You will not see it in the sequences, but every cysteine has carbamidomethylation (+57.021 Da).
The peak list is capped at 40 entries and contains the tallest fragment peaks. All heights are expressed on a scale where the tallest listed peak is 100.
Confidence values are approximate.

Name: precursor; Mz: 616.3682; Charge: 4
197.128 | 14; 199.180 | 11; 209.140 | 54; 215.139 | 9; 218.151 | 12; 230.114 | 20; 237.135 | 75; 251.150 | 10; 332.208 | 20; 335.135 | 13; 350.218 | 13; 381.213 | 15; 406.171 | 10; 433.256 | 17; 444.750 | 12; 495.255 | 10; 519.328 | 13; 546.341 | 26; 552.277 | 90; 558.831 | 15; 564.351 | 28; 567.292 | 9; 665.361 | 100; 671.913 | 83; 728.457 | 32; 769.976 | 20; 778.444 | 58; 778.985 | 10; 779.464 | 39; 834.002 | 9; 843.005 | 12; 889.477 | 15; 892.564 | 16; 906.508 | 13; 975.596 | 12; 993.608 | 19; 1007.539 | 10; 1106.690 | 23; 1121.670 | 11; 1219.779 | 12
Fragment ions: 218.151 y2, 381.213 y3, 495.255 y4, 552.277 y5, 665.361 y6, 778.444 y7, 906.508 y8, 237.135 b2, 350.218 b3, 564.351 b5, 558.831 b10^2+, 671.913 b12^2+, 728.457 b13^2+, 778.985 b14^2+, 843.005 b15^2+, 889.477 y8-NH3, 332.208 b3-H2O, 433.256 b4-H2O, 546.341 b5-H2O, 769.976 b14-H2O^2+, 834.002 b15-H2O^2+, 975.596 b18-H2O^2+, 209.140 a2, 197.128 int LT-H2O, 215.139 int LT, 230.114 int TQ, 335.135 int GNY, 406.171 int GNYA
Likeliest peptide: HVLTIPPRTTIILTQLIGNYAK
How sure: 0.99
Modified residues: none
Formula: C114H192N30O30
Error: +0.7 ppm
Intensity explained: 81%
Precursor neutral mass: 2461.444 Da
Stretches of unproven order: H1-V2, T4-I5, P6-T10, A21-K22

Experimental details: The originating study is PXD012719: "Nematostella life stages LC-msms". Species: Nematostella vectensis. Proteins were digested with trypsin. The measurements used Q Exactive as the mass spectrometer and HCD for fragmentation.